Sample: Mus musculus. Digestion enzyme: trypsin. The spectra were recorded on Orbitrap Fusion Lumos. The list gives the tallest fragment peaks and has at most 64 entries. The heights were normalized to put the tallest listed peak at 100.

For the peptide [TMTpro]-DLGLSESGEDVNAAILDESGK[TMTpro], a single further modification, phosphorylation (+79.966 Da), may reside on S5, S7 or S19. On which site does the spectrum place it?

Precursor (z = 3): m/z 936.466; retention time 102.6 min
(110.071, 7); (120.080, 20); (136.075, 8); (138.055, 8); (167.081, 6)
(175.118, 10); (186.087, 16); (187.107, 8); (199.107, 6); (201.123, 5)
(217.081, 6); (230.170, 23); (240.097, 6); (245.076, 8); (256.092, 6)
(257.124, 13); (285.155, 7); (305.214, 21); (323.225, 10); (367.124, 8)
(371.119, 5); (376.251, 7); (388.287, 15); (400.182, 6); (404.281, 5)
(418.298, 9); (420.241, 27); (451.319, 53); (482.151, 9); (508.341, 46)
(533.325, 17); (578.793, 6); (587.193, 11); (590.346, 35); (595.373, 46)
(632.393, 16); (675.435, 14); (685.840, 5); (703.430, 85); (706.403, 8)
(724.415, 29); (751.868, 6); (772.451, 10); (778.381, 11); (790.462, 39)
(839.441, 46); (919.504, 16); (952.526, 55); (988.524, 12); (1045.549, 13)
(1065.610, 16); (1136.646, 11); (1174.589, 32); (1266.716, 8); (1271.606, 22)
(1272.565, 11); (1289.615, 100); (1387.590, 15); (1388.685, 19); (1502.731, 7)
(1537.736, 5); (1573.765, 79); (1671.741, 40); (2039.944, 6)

The modification is located at S7, i.e. [TMTpro]-DLGLSES[Phospho]GEDVNAAILDESGK[TMTpro]. Looking at b5 at 790.462 and b6 at 919.504, the match is with S7, not with S5. For y3 at 595.373, y5 at 839.441 and y6 at 952.526, S7 gives a match and placement on S19 gives none.

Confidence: high
Peaks accounted for: b10-H3PO4 at 1289.615, b4 at 703.430, b13-H3PO4 at 1573.765, y6 at 952.526, y1 at 451.319, y5 at 839.441, y3 at 595.373, y2 at 508.341, b13 at 1671.741, b5 at 790.462, b3 at 590.346, b9-H3PO4 at 1174.589, y4 at 724.415, b1 at 420.241, whole tag at 305.214, b11-H3PO4 at 1388.685, b2 at 533.325, b6 at 919.504, y7 at 1065.610, NA internal at 186.087, b10 at 1387.590, a4 at 675.435, b8-H3PO4 at 1045.549, NAA internal at 257.124, b7-H3PO4 at 988.524, y8 at 1136.646, b9 at 1272.565, b5-H2O at 772.451, ED internal at 245.076, y4-H2O at 706.403, VNA internal at 285.155, b12-H3PO4 at 1502.731, DVNA internal at 400.182, SE internal at 217.081, LS internal at 201.123